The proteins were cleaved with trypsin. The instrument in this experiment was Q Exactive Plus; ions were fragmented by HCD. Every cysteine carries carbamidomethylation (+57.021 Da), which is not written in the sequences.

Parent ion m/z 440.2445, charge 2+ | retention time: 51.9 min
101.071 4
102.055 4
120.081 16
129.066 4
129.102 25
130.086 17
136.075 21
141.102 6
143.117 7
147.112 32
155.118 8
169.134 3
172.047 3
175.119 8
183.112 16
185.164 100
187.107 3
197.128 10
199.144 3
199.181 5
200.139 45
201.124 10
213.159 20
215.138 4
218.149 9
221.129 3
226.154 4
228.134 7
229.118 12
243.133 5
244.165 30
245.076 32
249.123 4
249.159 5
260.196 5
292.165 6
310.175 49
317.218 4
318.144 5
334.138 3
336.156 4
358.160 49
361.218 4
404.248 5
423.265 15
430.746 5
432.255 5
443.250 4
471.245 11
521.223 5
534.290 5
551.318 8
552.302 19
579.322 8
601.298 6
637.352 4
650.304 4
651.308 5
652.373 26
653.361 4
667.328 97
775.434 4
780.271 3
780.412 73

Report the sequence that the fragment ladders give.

Precursor m/z = 440.2445, charge = 2+, neutral mass = 878.474 Da.

y series (read from the C-terminus; start 19.018, water plus a proton):
y1 147.112: +128.094 = K
y2 310.175: +163.063 = Y
y4 552.302: +242.127 = a gap consistent with E + L/I, or K + N
y5 667.328: +115.026 = D
y6 780.412: +113.084 = L/I
Subtract the last y ion from the whole peptide (MH+): 99.07 = V

Together the steps give VLD[gap 242.127]YK, with each open stretch written as its mass. Read L as L or I.

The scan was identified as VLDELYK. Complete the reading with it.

242.127: EL, 242.127 by calculation
Whole peptide: calculated 878.475 Da, measured 878.474.

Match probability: 0.99
Fragment ions: {"Imm-E": 102.055, "y1-H2O": 129.102, "y1-NH3": 130.086, "Imm-Y": 136.075, "y1": 147.112, "a2": 185.164, "int LD-CO": 201.124, "b2": 213.159, "int EL-CO": 215.138, "int LD": 229.118, "int EL": 243.133, "int DE": 245.076, "y2-H2O": 292.165, "y2": 310.175, "int LDE": 358.160, "int LDEL": 471.245, "int DELY": 521.223, "y4-H2O": 534.290, "y4": 552.302, "y5-NH3": 650.304, "y5": 667.328, "y6": 780.412}